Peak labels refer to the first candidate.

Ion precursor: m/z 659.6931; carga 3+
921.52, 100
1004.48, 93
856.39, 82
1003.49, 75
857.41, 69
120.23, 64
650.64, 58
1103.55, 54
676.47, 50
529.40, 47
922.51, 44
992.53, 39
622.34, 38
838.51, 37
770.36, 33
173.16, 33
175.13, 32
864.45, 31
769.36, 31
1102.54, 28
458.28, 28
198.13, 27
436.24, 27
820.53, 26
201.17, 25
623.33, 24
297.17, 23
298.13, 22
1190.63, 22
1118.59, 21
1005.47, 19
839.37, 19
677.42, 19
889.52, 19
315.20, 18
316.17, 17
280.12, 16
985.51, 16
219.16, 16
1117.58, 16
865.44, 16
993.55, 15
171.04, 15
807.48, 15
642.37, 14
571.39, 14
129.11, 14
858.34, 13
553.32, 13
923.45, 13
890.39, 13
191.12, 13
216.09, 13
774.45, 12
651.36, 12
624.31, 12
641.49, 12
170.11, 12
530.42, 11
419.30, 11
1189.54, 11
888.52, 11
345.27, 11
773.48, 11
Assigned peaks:
mz,ion
175.13,y1 +R
458.28,y4 +GLL
529.40,y5 +A
676.47,y6 +F
807.48,y7 +M
864.45,y8 +G
921.52,y9 +G
992.53,y10 +A
571.39,b5
838.51,b8 +PVA
985.51,b9 +F
553.32,b5-H2O
820.53,b8-H2O
642.37,b13-H2O++
173.16,a2
201.17,b2 or y3++
651.36,b13++ or b6-NH3
120.23,imm. F
530.42,y5 isotope
677.42,y6 isotope
839.37,b8 isotope
865.44,y8 isotope
922.51,y9 isotope
993.55,y10 isotope
Plausible peptides:
- EALKEPVAFAGGMFAGLLR 99%
Molecular formula: C91H145N23O24S | Monoisotopic mass: 1976.0554 Da | Error: +1.1 ppm | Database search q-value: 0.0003 | Taxon: Solanum lycopersicum | Measured neutral mass: 1976.057 Da | Order not fixed by the main ion series: E1-E5, P6-A8, G16-L18

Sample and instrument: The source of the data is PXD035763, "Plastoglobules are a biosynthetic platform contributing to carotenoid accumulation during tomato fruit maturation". Source species: Solanum lycopersicum. Sample conditions: strain: Micro-Tom; material: fruit plastoglobules. Peptides were generated by digestion with trypsin. Measurements were performed with Orbitrap Exploris 480 as the instrument. Fragment tolerance: 0.5 m/z.